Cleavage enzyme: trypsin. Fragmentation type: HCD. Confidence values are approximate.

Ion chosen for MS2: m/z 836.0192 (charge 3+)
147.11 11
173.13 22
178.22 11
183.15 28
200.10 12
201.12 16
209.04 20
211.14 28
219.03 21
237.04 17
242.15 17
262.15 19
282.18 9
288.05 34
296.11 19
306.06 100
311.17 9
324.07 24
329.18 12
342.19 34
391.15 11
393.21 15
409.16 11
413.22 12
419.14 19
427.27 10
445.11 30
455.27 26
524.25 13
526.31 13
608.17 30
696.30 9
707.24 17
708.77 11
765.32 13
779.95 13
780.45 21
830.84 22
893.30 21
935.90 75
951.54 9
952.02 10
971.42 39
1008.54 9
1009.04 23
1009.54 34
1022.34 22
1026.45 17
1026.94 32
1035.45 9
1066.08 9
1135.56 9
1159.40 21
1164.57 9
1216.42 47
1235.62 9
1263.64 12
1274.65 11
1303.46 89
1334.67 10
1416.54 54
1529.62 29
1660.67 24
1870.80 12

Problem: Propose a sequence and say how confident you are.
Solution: C(mmts)SSLQAPIMLLSGHEGEVYC(mmts)C(mmts)K
Probability: 99%

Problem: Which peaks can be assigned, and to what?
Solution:
147.11	y1
173.13	internal SL-CO
183.15	internal PI-CO
200.10	internal QA
201.12	internal SL
209.04	a2
211.14	internal PI
219.03	b2-H2O
237.04	b2
242.15	internal LQ
282.18	internal API
296.11	y2
306.06	b3-H2O
311.17	internal SLQ-H2O
324.07	b3
329.18	internal SLQ
342.19	internal PIM
413.22	internal APIM
419.14	b4-H2O
445.11	y3
455.27	internal PIML
608.17	y4
707.24	y5
708.77	y12(2+)
765.32	y13(2+)
830.84	y14(2+)
893.30	y7
935.90	y16(2+)
971.42	y17(2+)
1022.34	y8
1026.45	y18-H2O(2+)
1026.94	y18-NH3(2+)
1035.45	y18(2+)
1159.40	y9
1216.42	y10
1303.46	y11
1416.54	y12
1529.62	y13
1660.67	y14
1870.80	y16

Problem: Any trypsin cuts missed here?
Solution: No site was missed.

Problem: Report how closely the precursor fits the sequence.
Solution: Against the calculated m/z of 836.0194, the error is -0.2 ppm.

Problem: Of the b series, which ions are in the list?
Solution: b2 and b3.

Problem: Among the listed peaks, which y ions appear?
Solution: y1, y2, y3, y4, y5, y7, y8, y9, y10, y11, y12, y13, y14, y16, y17 and y18.